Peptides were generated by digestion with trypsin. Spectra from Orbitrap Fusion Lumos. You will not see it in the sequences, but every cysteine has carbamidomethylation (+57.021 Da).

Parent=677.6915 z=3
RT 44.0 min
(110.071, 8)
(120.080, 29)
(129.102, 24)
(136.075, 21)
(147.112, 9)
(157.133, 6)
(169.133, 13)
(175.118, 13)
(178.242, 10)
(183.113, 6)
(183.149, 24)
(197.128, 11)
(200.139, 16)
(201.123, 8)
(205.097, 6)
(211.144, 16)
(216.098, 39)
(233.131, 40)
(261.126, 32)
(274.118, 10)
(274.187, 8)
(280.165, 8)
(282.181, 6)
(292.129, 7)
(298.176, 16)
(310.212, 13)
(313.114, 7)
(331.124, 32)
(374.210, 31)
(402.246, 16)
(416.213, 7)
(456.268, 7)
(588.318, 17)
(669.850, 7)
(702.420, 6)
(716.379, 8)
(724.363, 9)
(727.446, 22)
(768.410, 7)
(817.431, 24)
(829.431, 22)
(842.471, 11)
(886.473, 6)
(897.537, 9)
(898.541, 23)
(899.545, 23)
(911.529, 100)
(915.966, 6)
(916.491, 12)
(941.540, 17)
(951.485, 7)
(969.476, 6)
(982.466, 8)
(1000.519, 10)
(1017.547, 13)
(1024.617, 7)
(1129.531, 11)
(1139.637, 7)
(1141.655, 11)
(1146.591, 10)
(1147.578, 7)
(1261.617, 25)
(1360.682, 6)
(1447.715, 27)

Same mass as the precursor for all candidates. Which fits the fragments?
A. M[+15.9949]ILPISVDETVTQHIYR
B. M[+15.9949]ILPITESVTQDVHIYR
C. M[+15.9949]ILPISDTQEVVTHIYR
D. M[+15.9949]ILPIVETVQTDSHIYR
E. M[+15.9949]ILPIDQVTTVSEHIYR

Result: A, M[+15.9949]ILPISVDETVTQHIYR.

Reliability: confident, 99%
Peak annotations: [(110.071, "imm(H)"), (136.075, "imm(Y)"), (175.118, "y1"), (197.128, "b2-CH4SO"), (233.131, "a2"), (261.126, "b2"), (280.165, "int. PIS-H2O"), (298.176, "int. PIS"), (310.212, "b3-CH4SO"), (374.210, "b3"), (716.379, "y5"), (724.363, "y12^2"), (817.431, "y6"), (829.431, "y14^2"), (916.491, "y7"), (1000.519, "y8-NH3"), (1017.547, "y8"), (1146.591, "y9"), (1261.617, "y10"), (1360.682, "y11"), (1447.715, "y12")]
Likely interfering peptide: NTDIPLIADGGLR (2+), giving b2 216.098, b3 331.124, y4 402.246, y9 911.529, y10 1024.617, y11 1139.637